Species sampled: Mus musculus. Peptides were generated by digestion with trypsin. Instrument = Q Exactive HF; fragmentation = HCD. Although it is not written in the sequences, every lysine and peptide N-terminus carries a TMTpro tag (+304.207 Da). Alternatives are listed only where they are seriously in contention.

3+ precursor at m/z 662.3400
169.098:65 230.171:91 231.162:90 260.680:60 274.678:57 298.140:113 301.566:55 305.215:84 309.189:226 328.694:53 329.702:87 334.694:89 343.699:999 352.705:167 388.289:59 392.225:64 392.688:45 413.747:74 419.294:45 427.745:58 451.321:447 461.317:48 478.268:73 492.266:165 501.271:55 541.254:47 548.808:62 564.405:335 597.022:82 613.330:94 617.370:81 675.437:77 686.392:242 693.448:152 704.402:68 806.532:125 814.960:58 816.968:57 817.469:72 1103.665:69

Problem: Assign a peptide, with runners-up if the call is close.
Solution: RSS[+79.9663]S[+79.9663]PAELELK
Assignment confidence: 90%
Other candidates: RS[+79.9663]SS[+79.9663]PAELELK (10%)
The doubt is over which residue is modified.

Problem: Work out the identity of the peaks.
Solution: 231.162 is b1(2+) | 274.678 is b2(2+) | 298.140 is internal-PAE | 305.215 is intact tag | 309.189 is b3-H3PO4(2+) | 392.688 is b4-H3PO4(2+) | 451.321 is y1 | 461.317 is b1 | 541.254 is b7-H3PO4(2+) | 564.405 is y2 | 617.370 is b3-H3PO4 | 675.437 is y3-H2O | 693.448 is y3 | 806.532 is y4 | 1103.665 is y7

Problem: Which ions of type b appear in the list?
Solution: b1 and b2.

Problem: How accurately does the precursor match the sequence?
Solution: Theoretical m/z = 662.3382, thus error = +2.7 ppm.